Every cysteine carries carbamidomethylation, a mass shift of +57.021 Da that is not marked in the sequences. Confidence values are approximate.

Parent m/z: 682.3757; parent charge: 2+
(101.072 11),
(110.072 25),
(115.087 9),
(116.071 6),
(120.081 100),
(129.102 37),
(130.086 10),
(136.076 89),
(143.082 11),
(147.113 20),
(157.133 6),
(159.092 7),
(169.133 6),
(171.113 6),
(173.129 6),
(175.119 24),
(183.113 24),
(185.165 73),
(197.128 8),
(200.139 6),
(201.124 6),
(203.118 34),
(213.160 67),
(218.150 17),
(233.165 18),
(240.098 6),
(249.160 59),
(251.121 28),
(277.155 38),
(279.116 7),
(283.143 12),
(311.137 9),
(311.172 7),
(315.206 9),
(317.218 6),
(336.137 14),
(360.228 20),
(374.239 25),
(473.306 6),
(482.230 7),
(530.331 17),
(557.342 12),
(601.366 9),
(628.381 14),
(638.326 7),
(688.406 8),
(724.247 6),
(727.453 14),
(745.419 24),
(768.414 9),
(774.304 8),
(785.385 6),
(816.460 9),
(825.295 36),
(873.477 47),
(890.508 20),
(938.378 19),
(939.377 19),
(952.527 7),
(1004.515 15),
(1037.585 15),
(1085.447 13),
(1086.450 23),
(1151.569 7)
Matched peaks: 120.08 is immonium F | 129.10 is y1-H2O | 130.09 is y1-NH3 | 147.11 is y1 | 185.17 is a2 | 200.14 is y2-H2O | 201.12 is y2-NH3 | 213.16 is b2 | 218.15 is y2 | 317.22 is y3 | 336.14 is int FMG | 360.23 is b3 | 374.24 is y4 | 473.31 is y5 | 530.33 is y6 | 601.37 is y7 | 688.41 is y8 | 745.42 is y9 | 816.46 is y10 | 873.48 is y11 | 1004.52 is y12
Proposed peptide: LVFMGAGSAGVGVAK
Certainty: 99%
Modifications: none
Calculated mass: 1362.7330 Da
Error: +2.9 ppm
Intensity explained: 43%
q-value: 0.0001
Protein match: NADP-dependent malic enzyme (NCU03651, V5IL35)
Protein positions: 544-558
Protein's organism: Neurospora crassa
Stretches of unproven order: L1-V2

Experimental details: Taxon: Neurospora crassa. Conditions of this sample: strain: FGSC 2489; genotype: wild type; medium: Vogel's salts, pre-grown on 2% sucrose; treatment: glucomannodextrins; dose: 2 mM; time: 2 minute. The protease here was trypsin. Acquired on Q Exactive.